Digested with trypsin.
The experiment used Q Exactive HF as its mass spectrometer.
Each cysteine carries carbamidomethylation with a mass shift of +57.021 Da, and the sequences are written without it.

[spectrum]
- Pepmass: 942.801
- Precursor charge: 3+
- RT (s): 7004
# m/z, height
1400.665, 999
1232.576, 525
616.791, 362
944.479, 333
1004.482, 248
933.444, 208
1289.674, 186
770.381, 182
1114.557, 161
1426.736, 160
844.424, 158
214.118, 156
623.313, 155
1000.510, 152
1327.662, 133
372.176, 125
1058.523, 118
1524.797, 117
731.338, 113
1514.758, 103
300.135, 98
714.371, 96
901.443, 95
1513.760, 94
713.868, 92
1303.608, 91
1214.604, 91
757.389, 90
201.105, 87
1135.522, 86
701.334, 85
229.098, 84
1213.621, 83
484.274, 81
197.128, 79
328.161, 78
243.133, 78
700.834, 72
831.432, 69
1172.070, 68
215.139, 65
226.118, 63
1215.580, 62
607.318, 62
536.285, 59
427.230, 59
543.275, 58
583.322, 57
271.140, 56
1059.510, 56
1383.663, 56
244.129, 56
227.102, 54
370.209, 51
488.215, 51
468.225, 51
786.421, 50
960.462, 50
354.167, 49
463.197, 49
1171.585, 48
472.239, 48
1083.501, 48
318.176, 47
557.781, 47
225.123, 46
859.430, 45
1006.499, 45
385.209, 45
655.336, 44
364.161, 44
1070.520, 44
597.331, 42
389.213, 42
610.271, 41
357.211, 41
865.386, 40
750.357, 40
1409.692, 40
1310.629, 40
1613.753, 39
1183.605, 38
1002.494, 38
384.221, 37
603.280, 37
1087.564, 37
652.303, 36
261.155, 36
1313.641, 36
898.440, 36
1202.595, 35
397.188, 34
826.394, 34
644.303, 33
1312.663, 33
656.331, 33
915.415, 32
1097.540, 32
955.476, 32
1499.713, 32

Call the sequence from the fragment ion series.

A neutral mass of 2825.381 Da follows from the precursor at m/z 942.801 with charge 3+.

Start at 19.018 (water plus a proton) and follow the y series from the C-terminus:
y2 261.155: +242.137 = maybe E + L/I, or K + N; order not shown
y3 318.176: +57.021 = G
y4 389.213: +71.037 = A
y5 536.285: +147.072 = F
y6 623.313: +87.028 = S
y7 770.381: +147.068 = F
y8 933.444: +163.063 = Y
y9 1004.482: +71.038 = A
y10 1135.522: +131.040 = M
y11 1232.576: +97.054 = P
y12 1303.608: +71.032 = A
y13 1400.665: +97.057 = P
Spacing between the final y ion and MH+: 1425.72 = a stretch of undetermined residues

The b series goes from the N-terminus, and its starting value is a proton (1.007):
b2 244.129: +243.122 = maybe D + K, or R + S; order not shown
b3 357.211: +113.082 = L/I
b4 472.239: +115.028 = D
b5 543.275: +71.036 = A
b7 731.338: +188.063 = maybe G + M, or S + T; order not shown
b8 844.424: +113.086 = L/I
b9 901.443: +57.019 = G
b10 1000.510: +99.067 = V
b11 1114.557: +114.047 = N
b12 1213.621: +99.064 = V
b13 1327.662: +114.041 = N
b14 1426.736: +99.074 = V

What the steps support is [243.122]LDA[188.063]LGVNVNVPAPMAYFSFAG[242.137]; they leave the rest open. L stands for leucine or isoleucine, which have the same mass.

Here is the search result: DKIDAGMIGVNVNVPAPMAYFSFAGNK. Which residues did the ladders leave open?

The gap of 243.122 is DK, calculated 243.122.
The gap of 188.063 is GM, calculated 188.062.
The gap of 242.137 is NK, calculated 242.138.
Whole peptide: calculated 2825.388 Da, measured 2825.381.

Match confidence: very strong
Fragment ions:
* 197.128 = int VP
* 201.105 = int PM-CO
* 214.118 = int VN
* 226.118 = b2-H2O
* 227.102 = b2-NH3
* 229.098 = int PM
* 244.129 = b2
* 261.155 = y2
* 271.140 = int GVN
* 300.135 = int APM
* 318.176 = y3
* 328.161 = int NVN
* 357.211 = b3
* 370.209 = int GVNV
* 384.221 = int IGVN
* 389.213 = y4
* 397.188 = int PAPM
* 427.230 = int VNVN
* 463.197 = int PMAY
* 468.225 = int PAPMA
* 472.239 = b4
* 536.285 = y5
* 543.275 = b5
* 557.781 = b11++
* 607.318 = b12++
* 610.271 = int PMAYF
* 616.791 = y11++
* 623.313 = y6
* 652.303 = y12++
* 655.336 = b13-H2O++
* 700.834 = y13++
* 701.334 = y13++ 13C
* 713.868 = b14++
* 714.371 = b14++ 13C
* 731.338 = b7
* 770.381 = y7
* 844.424 = b8
* 901.443 = b9
* 933.444 = y8
* 1000.510 = b10
* 1004.482 = y9
* 1114.557 = b11
* 1135.522 = y10
* 1213.621 = b12
* 1232.576 = y11
* 1303.608 = y12
* 1310.629 = b13-NH3
* 1327.662 = b13
* 1400.665 = y13
* 1409.692 = b14-NH3
* 1426.736 = b14